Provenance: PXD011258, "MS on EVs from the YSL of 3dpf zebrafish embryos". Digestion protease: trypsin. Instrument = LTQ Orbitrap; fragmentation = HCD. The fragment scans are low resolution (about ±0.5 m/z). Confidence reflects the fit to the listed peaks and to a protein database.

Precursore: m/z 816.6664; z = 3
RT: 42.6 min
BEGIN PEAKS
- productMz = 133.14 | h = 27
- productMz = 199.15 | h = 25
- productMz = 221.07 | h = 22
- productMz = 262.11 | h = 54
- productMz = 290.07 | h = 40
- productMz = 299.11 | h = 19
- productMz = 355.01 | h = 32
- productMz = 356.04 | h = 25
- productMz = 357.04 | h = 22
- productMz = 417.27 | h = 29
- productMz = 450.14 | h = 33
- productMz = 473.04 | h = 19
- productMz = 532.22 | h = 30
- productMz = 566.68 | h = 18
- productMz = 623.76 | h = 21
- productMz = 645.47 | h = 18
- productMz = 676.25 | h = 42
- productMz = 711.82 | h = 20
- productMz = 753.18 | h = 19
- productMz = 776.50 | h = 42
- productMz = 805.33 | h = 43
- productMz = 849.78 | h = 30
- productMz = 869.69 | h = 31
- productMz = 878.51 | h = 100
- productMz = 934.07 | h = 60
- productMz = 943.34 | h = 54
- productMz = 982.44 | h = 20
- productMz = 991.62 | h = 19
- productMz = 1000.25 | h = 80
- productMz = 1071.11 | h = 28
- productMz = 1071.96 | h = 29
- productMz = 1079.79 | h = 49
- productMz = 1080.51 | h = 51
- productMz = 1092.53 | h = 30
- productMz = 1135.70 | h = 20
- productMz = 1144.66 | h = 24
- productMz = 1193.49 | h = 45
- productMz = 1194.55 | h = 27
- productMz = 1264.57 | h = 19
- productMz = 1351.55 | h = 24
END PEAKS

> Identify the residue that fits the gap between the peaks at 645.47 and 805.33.
Spacing 159.86 -> cysteine (C) with carbamidomethylation, residue mass 160.03.

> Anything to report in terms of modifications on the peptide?
The answer is yes: carbamidomethylation on C1, carbamidomethylation on C3 and carbamidomethylation on C16.

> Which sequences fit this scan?
C[Carbamidomethyl]EC[Carbamidomethyl]NEGFEASATGTEC[Carbamidomethyl]IDNRK (very strong)

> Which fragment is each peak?
417.27 = y3 | 532.22 = y4 | 645.47 = y5 | 805.33 = y6 | 1092.53 = y9 | 1193.49 = y10 | 1264.57 = y11 | 1351.55 = y12 | 676.25 = y12(2+) | 711.82 = y13(2+) | 776.50 = y14(2+) | 849.78 = y15(2+) | 878.51 = y16(2+) | 943.34 = y17(2+) | 1000.25 = y18(2+) | 1079.79 = y19(2+) | 1144.66 = y20(2+) | 290.07 = b2 | 450.14 = b3 | 623.76 = y11-H2O(2+) | 934.07 = y17-H2O(2+) | 1071.11 = y19-H2O(2+) | 133.14 = a1 | 262.11 = a2 | 1194.55 = y10 13C